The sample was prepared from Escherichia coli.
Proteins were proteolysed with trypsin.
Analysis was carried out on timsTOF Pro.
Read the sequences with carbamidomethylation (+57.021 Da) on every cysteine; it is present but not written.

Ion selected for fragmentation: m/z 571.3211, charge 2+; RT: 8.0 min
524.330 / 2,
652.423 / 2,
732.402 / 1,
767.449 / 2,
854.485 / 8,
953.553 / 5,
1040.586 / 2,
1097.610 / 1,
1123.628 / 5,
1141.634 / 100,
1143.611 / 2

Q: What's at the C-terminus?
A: Arginine (R)

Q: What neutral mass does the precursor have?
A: By the relation M = (m/z − 1.00728) × 2, M is 1140.628 Da.

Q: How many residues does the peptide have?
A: Peptide length = 10 residues.

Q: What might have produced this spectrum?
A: TSVSDKLHVR
Reliability: very high

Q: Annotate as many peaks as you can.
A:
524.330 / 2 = y4,
652.423 / 2 = y5,
732.402 / 1 = none,
767.449 / 2 = y6,
854.485 / 8 = y7,
953.553 / 5 = y8,
1040.586 / 2 = y9,
1097.610 / 1 = none,
1123.628 / 5 = none,
1141.634 / 100 = p,
1143.611 / 2 = none

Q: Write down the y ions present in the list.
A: y4, y5, y6, y7, y8 and y9.

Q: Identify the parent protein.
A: Osmotically-inducible protein Y (osmY, P0AFH8), residues 113 to 122.